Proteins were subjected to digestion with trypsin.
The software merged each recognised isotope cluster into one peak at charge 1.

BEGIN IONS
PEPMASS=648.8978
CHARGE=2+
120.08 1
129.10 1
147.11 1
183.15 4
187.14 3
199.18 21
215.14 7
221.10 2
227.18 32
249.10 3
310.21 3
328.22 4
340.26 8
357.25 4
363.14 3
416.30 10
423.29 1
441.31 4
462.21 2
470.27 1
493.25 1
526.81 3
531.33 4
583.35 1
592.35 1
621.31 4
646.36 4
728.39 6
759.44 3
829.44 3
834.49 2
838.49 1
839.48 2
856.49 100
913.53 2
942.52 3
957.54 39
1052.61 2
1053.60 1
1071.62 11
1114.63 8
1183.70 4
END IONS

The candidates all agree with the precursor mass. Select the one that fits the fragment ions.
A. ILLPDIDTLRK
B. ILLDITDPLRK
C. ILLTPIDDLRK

C, namely ILLTPIDDLRK.

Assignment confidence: high
Annotated peaks:
y1-H2O+	129.10
y1+	147.11
internal-LT-CO	187.14
a2+	199.18
internal-LT	215.14
b2+	227.18
internal-LLT-H2O	310.21
internal-LLT	328.22
b3+	340.26
y3+	416.30
b4-H2O+	423.29
b4+	441.31
y8-H2O++	470.27
y9-H2O++	526.81
y4+	531.33
y10-H2O++	583.35
y10++	592.35
y5+	646.36
y6+	759.44
y7+	856.49
y8+	957.54
y9-H2O+	1052.61
y9-NH3+	1053.60
y10+	1183.70